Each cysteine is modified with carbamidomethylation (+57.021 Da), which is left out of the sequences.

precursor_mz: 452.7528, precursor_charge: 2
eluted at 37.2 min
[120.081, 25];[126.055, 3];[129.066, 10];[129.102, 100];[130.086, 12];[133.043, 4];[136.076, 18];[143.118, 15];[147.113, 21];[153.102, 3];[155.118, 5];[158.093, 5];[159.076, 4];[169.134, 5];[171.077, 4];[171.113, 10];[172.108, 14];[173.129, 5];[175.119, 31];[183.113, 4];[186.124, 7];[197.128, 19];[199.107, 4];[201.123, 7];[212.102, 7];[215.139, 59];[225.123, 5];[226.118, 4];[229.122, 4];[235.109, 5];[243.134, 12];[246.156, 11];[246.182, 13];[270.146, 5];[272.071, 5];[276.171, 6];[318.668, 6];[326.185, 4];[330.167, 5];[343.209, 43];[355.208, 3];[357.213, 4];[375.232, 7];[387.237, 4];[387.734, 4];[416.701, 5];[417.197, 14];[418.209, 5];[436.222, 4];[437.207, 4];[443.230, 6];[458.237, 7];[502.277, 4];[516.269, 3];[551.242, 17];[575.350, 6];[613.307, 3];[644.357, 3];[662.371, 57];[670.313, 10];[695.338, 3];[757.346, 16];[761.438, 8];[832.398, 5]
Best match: [+42.0106]-TVSSLEVK
ID confidence: fairly high
PTMs: acetylation on the N-terminus
Formula: C39H69N9O15
Mass error: -0.3 ppm
Share of listed intensity explained: 43%
Cleavages seen: 6 of 7
Observed mass: 903.491 Da
Ions assigned: 129.102: y_1-H2O | 215.139: a_2 | 662.371: y_6 | 147.113: y_1 | 417.197: b_4 | 246.182: y_2 | 243.134: b_2 | 130.086: y_1-NH3 | 761.438: y_7 | 225.123: b_2-H2O | 330.167: b_3 | 357.213: y_3-H2O | 644.357: y_6-H2O

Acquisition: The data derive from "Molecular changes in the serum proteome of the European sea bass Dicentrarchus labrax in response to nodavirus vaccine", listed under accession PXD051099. Organism(s): Dicentrarchus labrax. The sample: material: blood serum. Enzyme: trypsin. Spectra from Orbitrap Exploris 480.